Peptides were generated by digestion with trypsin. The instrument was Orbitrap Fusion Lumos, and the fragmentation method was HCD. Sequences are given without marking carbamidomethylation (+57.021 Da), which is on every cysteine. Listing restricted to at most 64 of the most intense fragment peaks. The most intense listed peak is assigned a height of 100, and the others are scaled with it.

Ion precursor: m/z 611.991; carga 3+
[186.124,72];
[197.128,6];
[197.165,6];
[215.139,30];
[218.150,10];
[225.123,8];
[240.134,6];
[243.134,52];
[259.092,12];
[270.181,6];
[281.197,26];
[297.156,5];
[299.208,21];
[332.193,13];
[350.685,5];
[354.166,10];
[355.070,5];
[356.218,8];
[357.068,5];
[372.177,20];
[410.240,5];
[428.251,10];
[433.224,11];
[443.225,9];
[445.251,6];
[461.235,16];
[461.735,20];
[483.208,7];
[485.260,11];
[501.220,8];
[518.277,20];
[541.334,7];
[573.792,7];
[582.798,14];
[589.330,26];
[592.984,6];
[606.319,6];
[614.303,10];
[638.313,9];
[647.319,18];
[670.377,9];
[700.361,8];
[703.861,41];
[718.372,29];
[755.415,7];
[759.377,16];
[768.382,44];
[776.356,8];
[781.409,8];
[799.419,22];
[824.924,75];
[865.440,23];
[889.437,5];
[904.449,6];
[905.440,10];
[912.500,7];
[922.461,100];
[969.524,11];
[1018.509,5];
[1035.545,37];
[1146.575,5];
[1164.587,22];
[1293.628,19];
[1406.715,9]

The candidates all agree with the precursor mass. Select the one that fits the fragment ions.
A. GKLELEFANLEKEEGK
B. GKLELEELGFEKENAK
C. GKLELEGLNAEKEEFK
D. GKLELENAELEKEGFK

B: GKLELEELGFEKENAK. Match counts for b and y ions: 13 for A, 27 for B, 13 for C and 13 for D.

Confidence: 99%
Peak annotations: 186.124 (b2) | 215.139 (internal LE-28) | 218.150 (y2) | 225.123 (internal LE-18) | 243.134 (internal LE) | 259.092 (internal EE) | 281.197 (b3-18) | 299.208 (b3) | 332.193 (y3) | 350.685 (y6-18^2) | 354.166 (internal ELE-18) | 356.218 (internal LEL) | 372.177 (internal ELE) | 410.240 (b4-18) | 428.251 (b4) | 433.224 (y7^2) | 443.225 (y4-18) | 461.235 (y4) | 461.735 (y8^2) | 485.260 (internal LELE) | 501.220 (internal ELEE) | 518.277 (y9^2) | 541.334 (b5) | 573.792 (y10-18^2) | 582.798 (y10^2) | 589.330 (y5) | 592.984 (y15^3) | 606.319 (p-17^3) | 638.313 (y11-18^2) | 647.319 (y11^2) | 670.377 (b6) | 700.361 (y6-18) | 703.861 (y12^2) | 718.372 (y6) | 759.377 (y13-18^2) | 768.382 (y13^2) | 781.409 (b7-18) | 799.419 (b7) | 824.924 (y14^2) | 865.440 (y7) | 904.449 (y8-18) | 905.440 (y8-17) | 912.500 (b8) | 922.461 (y8) | 969.524 (b9) | 1035.545 (y9) | 1146.575 (y10-18) | 1164.587 (y10) | 1293.628 (y11) | 1406.715 (y12)